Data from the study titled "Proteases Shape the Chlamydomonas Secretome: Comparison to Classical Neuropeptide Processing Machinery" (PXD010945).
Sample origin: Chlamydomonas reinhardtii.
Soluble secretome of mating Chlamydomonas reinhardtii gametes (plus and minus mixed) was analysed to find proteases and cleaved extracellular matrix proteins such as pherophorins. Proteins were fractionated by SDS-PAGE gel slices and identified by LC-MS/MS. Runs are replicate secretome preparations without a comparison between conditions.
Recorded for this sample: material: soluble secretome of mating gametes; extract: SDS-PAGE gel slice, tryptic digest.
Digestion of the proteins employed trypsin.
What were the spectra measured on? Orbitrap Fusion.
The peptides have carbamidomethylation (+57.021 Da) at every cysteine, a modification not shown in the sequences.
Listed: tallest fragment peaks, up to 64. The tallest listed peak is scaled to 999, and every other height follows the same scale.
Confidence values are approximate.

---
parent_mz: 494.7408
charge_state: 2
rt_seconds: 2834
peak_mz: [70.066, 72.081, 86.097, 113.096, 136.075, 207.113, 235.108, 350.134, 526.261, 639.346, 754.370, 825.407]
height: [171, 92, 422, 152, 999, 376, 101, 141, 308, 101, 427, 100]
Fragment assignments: y4 (526.261); y5 (639.346); y6 (754.370); y7 (825.407); b2 (235.108); b3 (350.134); a2 (207.113); L/I immonium (86.097); Y immonium (136.075)
Call: YADIYTSR
Estimated probability: 0.99
Theoretical neutral mass: 987.4662 Da | Matched intensity: 88% | Cleavages seen: 4 of 7 | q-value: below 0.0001 | Protein match: 5'-nucleotidase (CHLRE_13g573150v5, A0A2K3CZW1) | Organism: Chlamydomonas reinhardtii | Neutral mass: 987.467 Da | Residues the ladder does not order: Y5-R8